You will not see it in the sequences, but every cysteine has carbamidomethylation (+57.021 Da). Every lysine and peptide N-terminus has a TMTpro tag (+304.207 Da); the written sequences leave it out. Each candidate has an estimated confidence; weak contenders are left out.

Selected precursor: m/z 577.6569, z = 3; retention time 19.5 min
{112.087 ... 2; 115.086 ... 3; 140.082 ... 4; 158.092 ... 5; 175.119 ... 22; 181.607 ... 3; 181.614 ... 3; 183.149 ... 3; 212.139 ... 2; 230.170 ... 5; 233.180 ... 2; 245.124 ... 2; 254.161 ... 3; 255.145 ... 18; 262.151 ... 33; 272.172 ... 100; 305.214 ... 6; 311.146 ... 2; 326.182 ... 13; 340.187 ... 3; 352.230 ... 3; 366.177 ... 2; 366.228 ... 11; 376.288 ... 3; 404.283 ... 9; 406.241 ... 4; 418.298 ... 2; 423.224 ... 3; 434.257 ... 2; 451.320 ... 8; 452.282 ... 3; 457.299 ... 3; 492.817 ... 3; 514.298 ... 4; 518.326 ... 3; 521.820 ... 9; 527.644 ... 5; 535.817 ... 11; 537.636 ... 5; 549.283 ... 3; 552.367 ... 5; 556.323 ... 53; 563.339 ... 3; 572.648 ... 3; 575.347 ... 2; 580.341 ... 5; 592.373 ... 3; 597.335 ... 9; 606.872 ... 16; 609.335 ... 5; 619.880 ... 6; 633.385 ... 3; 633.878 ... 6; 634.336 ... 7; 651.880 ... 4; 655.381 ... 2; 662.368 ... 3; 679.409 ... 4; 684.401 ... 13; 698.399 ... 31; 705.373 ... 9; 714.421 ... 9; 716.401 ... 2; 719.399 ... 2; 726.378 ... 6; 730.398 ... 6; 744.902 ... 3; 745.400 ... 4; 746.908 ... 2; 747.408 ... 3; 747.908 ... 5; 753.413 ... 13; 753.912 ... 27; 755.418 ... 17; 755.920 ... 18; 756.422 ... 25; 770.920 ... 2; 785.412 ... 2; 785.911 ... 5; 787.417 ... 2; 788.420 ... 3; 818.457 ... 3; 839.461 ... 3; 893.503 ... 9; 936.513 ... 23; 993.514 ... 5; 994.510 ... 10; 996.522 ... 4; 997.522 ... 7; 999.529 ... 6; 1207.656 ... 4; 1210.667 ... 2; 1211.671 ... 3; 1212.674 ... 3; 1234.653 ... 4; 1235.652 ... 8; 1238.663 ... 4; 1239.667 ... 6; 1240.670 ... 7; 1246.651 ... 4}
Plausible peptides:
  VNGRPLEM[+15.9949]IEPR: confident
Chemical formula: C68[13C]7H128N20[15N]2O22S; Error: +1.1 ppm; Intensity explained: 40%; Bond coverage: 8 of 11; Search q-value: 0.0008; Source protein: Small ribosomal subunit protein uS9 (RPS16, P62249); Residues: 34-45; Measured neutral mass: 1729.949 Da; Residues the ladder does not order: P5-E7, I9-E10
Labelled peaks: {"112.09": "imm. R-NH3", "158.09": "y1-NH3", "175.12": "y1", "254.16": "y2-H2O", "255.15": "y2-NH3", "272.17": "y2", "305.21": "tag ion", "340.19": "internal PLE", "366.23": "b4++", "376.29": "a1", "404.28": "b1", "406.24": "b5-NH3++", "514.30": "y4", "518.33": "b2", "535.82": "b7++", "556.32": "precursor-CH4SO+++", "575.35": "b3", "597.34": "y5-CH4SO", "609.34": "b8++", "714.42": "b4-NH3", "726.38": "y6-CH4SO", "730.40": "b10++", "839.46": "y7-CH4SO", "936.51": "y8-CH4SO"}

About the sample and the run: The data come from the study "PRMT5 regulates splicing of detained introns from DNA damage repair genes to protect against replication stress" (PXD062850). In terms of species, the sample is from Homo sapiens. Sample details: material: Merkel cell carcinoma cells. Peptides were produced with trypsin as the protease. The instrument in this experiment was Orbitrap Eclipse; ions were fragmented by HCD.